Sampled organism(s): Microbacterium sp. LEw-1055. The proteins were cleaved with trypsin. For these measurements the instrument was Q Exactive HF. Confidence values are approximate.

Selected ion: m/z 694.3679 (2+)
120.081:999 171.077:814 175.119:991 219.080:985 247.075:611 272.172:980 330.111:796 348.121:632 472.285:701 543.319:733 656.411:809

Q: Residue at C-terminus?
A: Arginine, written R.

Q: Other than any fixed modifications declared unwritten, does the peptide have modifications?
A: Nope.

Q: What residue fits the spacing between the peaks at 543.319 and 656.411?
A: Taking the difference yields 113.092, in agreement with leucine or isoleucine (L/I), residue mass 113.084.

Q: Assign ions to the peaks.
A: 175.12 y1+ | 272.17 y2+ | 472.29 y4+ | 543.32 y5+ | 656.41 y6+ | 247.08 b2+ | 348.12 b3+ | 330.11 b3-H2O+ | 219.08 a2+

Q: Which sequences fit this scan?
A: {"DMTAAELLATVPR": "99%"}

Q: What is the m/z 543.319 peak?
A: m/z 543.319 corresponds to y5+, i.e. the last 5 residues (ATVPR), charge 1+.

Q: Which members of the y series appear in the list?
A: y1, y2, y4, y5 and y6.